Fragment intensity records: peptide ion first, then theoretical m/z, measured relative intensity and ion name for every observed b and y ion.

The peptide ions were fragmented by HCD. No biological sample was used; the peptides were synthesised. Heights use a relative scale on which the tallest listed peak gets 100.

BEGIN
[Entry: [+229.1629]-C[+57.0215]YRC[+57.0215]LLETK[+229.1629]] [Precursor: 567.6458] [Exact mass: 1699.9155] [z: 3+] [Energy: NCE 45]
"Ion m/z","Intensity","assignment"
"355.19","47","b3^2"
"376.28","100","y1"
"390.20","91","b1"
"435.20","17","b4^2"
"477.32","84","y2"
"491.74","11","b5^2"
"548.29","8","b6^2"
"553.26","49","b2"
"606.37","71","y3"
"612.81","9","b7^2"
"709.37","22","b3"
"719.45","38","y4"
"832.53","11","y5"
"992.56","11","y6"
"1095.56","7","b6"
"1224.61","8","b7"
END

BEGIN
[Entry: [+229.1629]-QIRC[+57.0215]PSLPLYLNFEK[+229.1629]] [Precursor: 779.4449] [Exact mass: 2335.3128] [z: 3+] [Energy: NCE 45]
"Ion m/z","Intensity","assignment"
"120.08","28","immonium F"
"253.16","3","y2^2"
"314.21","11","b3^2"
"358.23","31","b1"
"376.28","100","y1"
"394.23","10","b4^2"
"442.75","4","b5^2"
"471.31","16","b2"
"486.27","32","b6^2"
"505.32","31","y2"
"542.81","18","b7^2"
"591.34","30","b8^2"
"627.41","10","b3"
"647.88","17","b9^2"
"652.39","26","y3"
"729.41","4","b10^2"
"766.43","24","y4"
"879.51","11","y5"
"884.50","4","b5"
"971.53","13","b6"
"1042.58","6","y6"
"1084.61","13","b7"
END

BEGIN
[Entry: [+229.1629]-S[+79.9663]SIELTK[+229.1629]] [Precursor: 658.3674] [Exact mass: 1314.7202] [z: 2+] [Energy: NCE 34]
"Ion m/z","Intensity","assignment"
"376.28","100","y1"
"397.17","51","b1"
"477.32","73","y2"
"484.20","6","b2"
"590.41","71","y3"
"597.28","10","b3"
"719.45","56","y4"
"726.33","23","b4"
"832.53","23","y5"
"839.41","7","b5"
"919.57","45","y6"
END

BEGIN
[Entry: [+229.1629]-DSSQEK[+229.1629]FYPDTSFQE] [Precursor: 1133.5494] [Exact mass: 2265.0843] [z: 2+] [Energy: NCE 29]
"Ion m/z","Intensity","assignment"
"276.12","7","y2"
"345.20","26","b1"
"423.19","5","y3"
"432.23","6","b2"
"519.26","5","b3"
"611.27","3","y5"
"640.85","23","b7^2"
"647.32","5","b4"
"722.38","63","b8^2"
"770.91","6","b9^2"
"776.36","13","b5"
"823.35","35","y7"
"828.42","100","b10^2"
"878.94","17","b11^2"
"922.46","22","b12^2"
"986.41","9","y8"
"995.99","17","b13^2"
"1060.02","27","b14^2"
"1280.69","15","b7"
"1443.75","23","b8"
"1490.74","3","y10"
END

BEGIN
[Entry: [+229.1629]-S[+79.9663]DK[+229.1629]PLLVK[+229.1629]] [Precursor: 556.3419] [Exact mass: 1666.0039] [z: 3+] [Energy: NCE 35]
"Ion m/z","Intensity","assignment"
"376.28","24","y1"
"397.17","8","b1"
"399.79","1","y5^2"
"435.23","59","b3^2"
"475.34","21","y2"
"483.76","2","b4^2"
"512.20","35","b2"
"540.30","11","b5^2"
"578.42","100","y6^2"
"588.43","16","y3"
"596.84","10","b6^2"
"635.93","12","y7^2"
"646.38","5","b7^2"
"701.51","3","y4"
"798.57","29","y5"
END

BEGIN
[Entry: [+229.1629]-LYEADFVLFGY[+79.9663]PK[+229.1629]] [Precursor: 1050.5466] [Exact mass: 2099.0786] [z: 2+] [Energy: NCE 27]
"Ion m/z","Intensity","assignment"
"343.25","25","b1"
"376.28","11","y1"
"473.33","100","y2"
"506.32","14","b2"
"635.36","22","b3"
"706.40","20","b4"
"716.36","11","y3"
"773.38","56","y4"
"821.42","71","b5"
"920.45","46","y5"
"968.49","20","b6"
"1033.53","51","y6"
"1067.56","64","b7"
"1132.60","13","y7"
"1180.65","46","b8"
"1279.67","40","y8"
"1327.71","26","b9"
"1394.70","13","y9"
"1465.73","13","y10"
"1627.76","25","b11"
END

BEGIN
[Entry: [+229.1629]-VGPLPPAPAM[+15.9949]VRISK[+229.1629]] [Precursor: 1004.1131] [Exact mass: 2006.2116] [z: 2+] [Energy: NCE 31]
"Ion m/z","Intensity","assignment"
"329.24","45","b1"
"376.28","8","y1"
"386.26","26","b2"
"483.31","5","b3"
"576.39","2","y3"
"596.40","100","b4"
"693.45","5","b5"
"706.42","25","y11^2"
"716.42","3","b12^2"
"732.49","2","y4"
"772.96","5","b13^2"
"811.49","6","y13^2"
"816.48","3","b14^2"
"831.56","3","y5"
"840.00","22","y14^2"
"861.54","12","b7"
"958.59","5","b8"
"1146.69","11","y8"
"1217.72","2","y9"
"1314.78","8","y10"
"1411.83","49","y11"
"1621.97","6","y13"
"1678.99","12","y14"
END

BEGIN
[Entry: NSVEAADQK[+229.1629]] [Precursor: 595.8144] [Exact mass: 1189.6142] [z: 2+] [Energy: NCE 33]
"Ion m/z","Intensity","assignment"
"202.08","48","b2"
"301.15","71","b3"
"376.28","66","y1"
"381.22","5","y5^2"
"430.19","24","b4"
"445.74","5","y6^2"
"495.28","4","y7^2"
"501.23","6","b5"
"504.33","86","y2"
"572.27","6","b6"
"619.36","98","y3"
"690.40","99","y4"
"761.44","98","y5"
"890.48","100","y6"
"989.55","9","y7"
END

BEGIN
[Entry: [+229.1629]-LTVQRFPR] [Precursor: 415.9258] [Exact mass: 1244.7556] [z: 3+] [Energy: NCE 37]
"Ion m/z","Intensity","assignment"
"175.12","41","y1"
"210.12","1","y3^2"
"272.17","34","y2"
"288.17","6","y4^2"
"343.25","50","b1"
"352.20","2","y5^2"
"401.74","6","y6^2"
"414.27","35","b5^2"
"419.24","34","y3"
"444.30","100","b2"
"452.26","21","y7^2"
"487.80","7","b6^2"
"543.37","30","b3"
"575.34","4","y4"
"671.43","9","b4"
"703.40","3","y5"
"802.47","1","y6"
"903.52","3","y7"
END

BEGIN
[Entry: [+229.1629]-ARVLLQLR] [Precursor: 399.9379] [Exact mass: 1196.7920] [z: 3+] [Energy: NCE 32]
"Ion m/z","Intensity","assignment"
"175.12","71","y1"
"229.16","49","b2^2"
"278.69","7","b3^2"
"288.20","16","y2"
"301.21","7","b1"
"335.23","19","b4^2"
"391.78","36","b5^2"
"416.26","57","y3"
"449.30","3","y7^2"
"455.81","100","b6^2"
"512.35","30","b7^2"
"529.35","83","y4"
"642.43","35","y5"
"669.46","3","b4"
"741.50","22","y6"
"782.54","7","b5"
"910.60","9","b6"
END

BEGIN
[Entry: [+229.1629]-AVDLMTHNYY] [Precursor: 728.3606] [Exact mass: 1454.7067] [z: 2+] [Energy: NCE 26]
"Ion m/z","Intensity","assignment"
"301.21","1","b1"
"345.14","1","y2"
"400.28","1","b2"
"459.19","2","y3"
"499.27","28","b7^2"
"515.30","12","b3"
"556.29","100","b8^2"
"596.25","7","y4"
"628.39","7","b4"
"637.82","60","b9^2"
"697.29","4","y5"
"759.43","16","b5"
"860.47","29","b6"
"941.42","3","y7"
"997.53","8","b7"
END

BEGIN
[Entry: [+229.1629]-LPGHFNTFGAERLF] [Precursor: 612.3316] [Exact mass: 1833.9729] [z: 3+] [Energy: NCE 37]
"Ion m/z","Intensity","assignment"
"166.09","2","y1"
"279.17","1","y2"
"317.70","97","b4^2"
"343.25","34","b1"
"391.23","21","b5^2"
"435.27","9","y3"
"440.31","3","b2"
"448.25","36","b6^2"
"497.33","100","b3"
"498.78","8","b7^2"
"564.31","5","y4"
"600.82","3","b9^2"
"634.39","39","b4"
"669.83","1","y11^2"
"692.37","45","y6"
"746.87","3","y13^2"
"781.46","2","b5"
"839.44","27","y7"
"940.49","19","y8"
"1054.53","22","y9"
"1201.60","7","y10"
END